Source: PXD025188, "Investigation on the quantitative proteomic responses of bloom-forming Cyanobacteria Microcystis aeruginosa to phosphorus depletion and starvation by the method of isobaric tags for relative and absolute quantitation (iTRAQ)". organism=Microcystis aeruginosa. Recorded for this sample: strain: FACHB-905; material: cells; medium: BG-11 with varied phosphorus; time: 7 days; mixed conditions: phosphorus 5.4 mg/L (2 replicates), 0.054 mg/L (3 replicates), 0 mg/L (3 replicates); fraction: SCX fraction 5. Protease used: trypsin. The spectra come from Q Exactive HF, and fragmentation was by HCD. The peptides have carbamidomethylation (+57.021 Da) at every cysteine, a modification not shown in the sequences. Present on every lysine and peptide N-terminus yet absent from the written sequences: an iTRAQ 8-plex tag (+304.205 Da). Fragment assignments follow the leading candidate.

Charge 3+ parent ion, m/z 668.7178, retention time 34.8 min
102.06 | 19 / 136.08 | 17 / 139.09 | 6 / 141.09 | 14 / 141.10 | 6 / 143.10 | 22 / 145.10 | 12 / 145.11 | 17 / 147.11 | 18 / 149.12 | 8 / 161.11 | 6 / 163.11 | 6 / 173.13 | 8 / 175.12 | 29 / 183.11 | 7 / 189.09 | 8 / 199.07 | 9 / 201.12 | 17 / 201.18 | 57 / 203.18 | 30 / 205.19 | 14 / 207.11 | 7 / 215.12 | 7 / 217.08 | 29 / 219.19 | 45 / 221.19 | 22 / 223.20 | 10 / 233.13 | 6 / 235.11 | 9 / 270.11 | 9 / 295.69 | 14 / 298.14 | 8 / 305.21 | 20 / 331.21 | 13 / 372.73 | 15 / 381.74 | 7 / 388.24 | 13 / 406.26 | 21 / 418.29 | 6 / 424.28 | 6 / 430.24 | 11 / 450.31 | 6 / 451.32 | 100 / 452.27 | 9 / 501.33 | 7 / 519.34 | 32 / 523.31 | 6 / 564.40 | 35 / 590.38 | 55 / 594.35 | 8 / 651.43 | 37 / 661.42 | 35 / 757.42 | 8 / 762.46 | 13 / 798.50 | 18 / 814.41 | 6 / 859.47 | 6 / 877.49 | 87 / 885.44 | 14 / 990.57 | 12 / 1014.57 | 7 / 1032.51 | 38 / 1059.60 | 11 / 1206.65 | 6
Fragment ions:
mz,ion
102.06,imm E
173.13,int IS-CO
183.11,int IS-H2O
189.09,int TD-CO
199.07,int TD-H2O
201.12,int IS
207.11,int FS-CO
217.08,int TD
235.11,int FS
305.21,tag ion
406.26,b1+
451.32,y1+
501.33,b2-H2O+
519.34,b2+
564.40,y2+
590.38,b3+
651.43,y3+
661.42,b4+
762.46,b5+
798.50,y4+
859.47,b6-H2O+
877.49,b6+
990.57,b7+
1014.57,y6+
1059.60,b8-H2O+
1206.65,b9+
Possible identities:
#1 TLAATDISEFSLK (confidence 99%)
Mods: only the fixed ones; Elemental formula: C76[13C]14H150N20[15N]2O28; Precursor mass error: -4.2 ppm; Share of listed intensity explained: 53%; Bond coverage: 11 of 12; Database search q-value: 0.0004; Protein: Biotin carboxyl carrier protein of acetyl-CoA carboxylase (accB, B0JHV2); Location: 14-26; Taxon: Microcystis aeruginosa